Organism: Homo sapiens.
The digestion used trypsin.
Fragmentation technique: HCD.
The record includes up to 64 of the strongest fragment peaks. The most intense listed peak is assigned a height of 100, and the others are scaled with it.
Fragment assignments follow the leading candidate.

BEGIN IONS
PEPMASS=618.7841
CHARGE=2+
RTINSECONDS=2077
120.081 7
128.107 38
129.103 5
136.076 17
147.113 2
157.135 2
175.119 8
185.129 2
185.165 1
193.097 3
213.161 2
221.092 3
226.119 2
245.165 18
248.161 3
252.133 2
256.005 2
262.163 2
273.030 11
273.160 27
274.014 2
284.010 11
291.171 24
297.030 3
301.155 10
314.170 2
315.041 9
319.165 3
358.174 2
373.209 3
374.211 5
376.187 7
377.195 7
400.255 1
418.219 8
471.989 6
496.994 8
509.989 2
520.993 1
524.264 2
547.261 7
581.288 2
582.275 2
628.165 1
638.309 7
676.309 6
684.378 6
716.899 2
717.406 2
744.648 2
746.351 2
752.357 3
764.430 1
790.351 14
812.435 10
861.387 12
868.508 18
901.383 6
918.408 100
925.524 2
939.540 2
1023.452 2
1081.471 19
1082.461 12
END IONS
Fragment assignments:
175.119,y1 +R
418.219,y3 +GW
547.261,y4 +E
676.309,y5 +E
790.351,y6 +N
861.387,y7 +A
918.408,y8 +G
1081.471,y9 +Y
319.165,b2 +[+42.0106]-LY
376.187,b3 +G
901.383,y8-NH3
301.155,b2-H2O
358.174,b3-H2O
128.107,a1
291.171,a2
193.097,internal-YG-CO
221.092,internal-YG
136.076,imm. Y
Possible identities:
1. [+42.0106]-LYGANEEGWR: 0.99
Calculated mass: 1235.5571 Da
Error: -2.8 ppm
Backbone bonds with an ion: 8 of 9
From protein: Cathepsin L2 (CTSV, O60911)
Location: 39-48
Precursor neutral mass: 1235.554 Da
Order taken from the database: G8-W9